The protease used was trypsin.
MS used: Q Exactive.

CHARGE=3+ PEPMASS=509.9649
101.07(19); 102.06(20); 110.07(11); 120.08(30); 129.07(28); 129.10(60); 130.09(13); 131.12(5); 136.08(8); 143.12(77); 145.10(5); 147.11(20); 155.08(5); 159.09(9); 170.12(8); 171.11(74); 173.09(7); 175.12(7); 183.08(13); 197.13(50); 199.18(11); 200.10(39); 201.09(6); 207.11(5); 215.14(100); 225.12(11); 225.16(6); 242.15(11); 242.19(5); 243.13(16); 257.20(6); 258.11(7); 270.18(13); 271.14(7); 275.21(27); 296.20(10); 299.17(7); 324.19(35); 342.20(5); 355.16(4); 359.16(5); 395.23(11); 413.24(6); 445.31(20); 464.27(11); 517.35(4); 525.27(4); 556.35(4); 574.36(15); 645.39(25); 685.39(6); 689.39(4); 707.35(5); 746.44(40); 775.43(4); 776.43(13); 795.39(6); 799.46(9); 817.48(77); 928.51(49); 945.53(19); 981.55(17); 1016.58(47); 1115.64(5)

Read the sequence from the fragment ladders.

At charge 3+, a precursor m/z of 509.9649 gives a neutral mass of 1526.873 Da.

y series, C-terminal end first, starting from the mass of water plus a proton (19.018):
y1 147.11: +128.09 = K
y2 275.21: +128.10 = K
y4 445.31: +170.10 = a gap, perhaps A + V, or G + L/I
y5 574.36: +129.05 = E
y6 645.39: +71.03 = A
y7 746.44: +101.05 = T
y8 817.48: +71.04 = A
y9 945.53: +128.05 = Q
y10 1016.58: +71.05 = A
y11 1115.64: +99.06 = V
Subtracting the last y ion from MH+: 412.24 = a gap, not read here

Reading the b ions from the N-terminus, with a proton (1.007) as the start:
b2 243.13: +242.12 = a gap, perhaps E + L/I, or K + N
b3 342.20: +99.07 = V
b4 413.24: +71.04 = A

From these steps alone: <gap 242.12>VAVAQATAE<gap 170.10>KK.

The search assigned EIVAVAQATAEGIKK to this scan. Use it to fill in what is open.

The gap of 242.12 is EI, calculated 242.127.
The gap of 170.10 is GI, calculated 170.106.
Whole peptide: calculated 1526.867 Da, measured 1526.873.

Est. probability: 0.99
Peaks accounted for: Imm-Q (101.07); a1 (102.06); y1-H2O (129.10); y1-NH3 (130.09); VA-CO internal (143.12); AT-CO internal (145.10); y1 (147.11); AT-H2O internal (155.08); VA internal (171.11); AT internal (173.09); AE-H2O internal (183.08); AQ internal (200.10); AE internal (201.09); a2 (215.14); b2-H2O (225.12); AVA internal (242.15); IK internal (242.19); b2 (243.13); y2-H2O (257.20); AEG internal (258.11); VAV internal (270.18); AQA internal (271.14); y2 (275.21); VAQ internal (299.17); b3-H2O (324.19); b3 (342.20); TAEG internal (359.16); b4-H2O (395.23); b4 (413.24); y4 (445.31); y9-H2O++ (464.27); y5-H2O (556.35); y5 (574.36); y6 (645.39); y7 (746.44); y8-H2O (799.46); y8 (817.48); y9-NH3 (928.51); y9 (945.53); y10 (1016.58); y11 (1115.64)